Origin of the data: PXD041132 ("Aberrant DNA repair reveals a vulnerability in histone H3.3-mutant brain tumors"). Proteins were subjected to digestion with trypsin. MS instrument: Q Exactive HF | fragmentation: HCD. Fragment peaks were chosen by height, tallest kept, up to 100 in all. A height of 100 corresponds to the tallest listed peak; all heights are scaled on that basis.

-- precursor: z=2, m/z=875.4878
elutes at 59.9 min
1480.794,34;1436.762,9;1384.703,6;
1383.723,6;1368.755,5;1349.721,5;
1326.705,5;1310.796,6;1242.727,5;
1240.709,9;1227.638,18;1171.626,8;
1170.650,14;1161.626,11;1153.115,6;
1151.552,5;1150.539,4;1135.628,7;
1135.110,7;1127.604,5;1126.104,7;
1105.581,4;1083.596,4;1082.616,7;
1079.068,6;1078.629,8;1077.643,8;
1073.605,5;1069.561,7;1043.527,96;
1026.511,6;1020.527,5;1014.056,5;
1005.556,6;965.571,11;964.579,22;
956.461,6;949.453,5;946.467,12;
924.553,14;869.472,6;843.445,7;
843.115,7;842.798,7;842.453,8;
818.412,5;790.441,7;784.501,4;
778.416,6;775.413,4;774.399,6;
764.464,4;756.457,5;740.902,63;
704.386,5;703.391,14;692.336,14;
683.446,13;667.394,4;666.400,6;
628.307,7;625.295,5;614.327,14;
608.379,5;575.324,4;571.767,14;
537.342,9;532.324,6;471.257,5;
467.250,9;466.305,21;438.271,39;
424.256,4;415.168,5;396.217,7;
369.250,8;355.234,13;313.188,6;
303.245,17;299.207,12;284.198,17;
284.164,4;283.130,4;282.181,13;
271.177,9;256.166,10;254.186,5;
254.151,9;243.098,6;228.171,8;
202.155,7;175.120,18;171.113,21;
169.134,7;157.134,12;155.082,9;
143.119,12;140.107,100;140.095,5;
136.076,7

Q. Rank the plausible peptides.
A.
- AVVPGVK(+56.03)PQDWISAAR - probable, 90%

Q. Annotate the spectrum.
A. 1043.527 = y9+ | 740.902 = y13++ | 438.271 = int. PGVK(+56.03) | 1480.794 = y13+ | 171.113 = b2+ | 175.120 = y1+ | 1227.638 = y10+ | 614.327 = y10++ | 703.391 = y6+ | 143.119 = a2+ | 946.467 = y8+ | 254.151 = int. VPG | 790.441 = y14++ | 1383.723 = y12+ | 1026.511 = y9-NH3+ | 1326.705 = y11+ | 818.412 = y7+ | 424.256 = b5+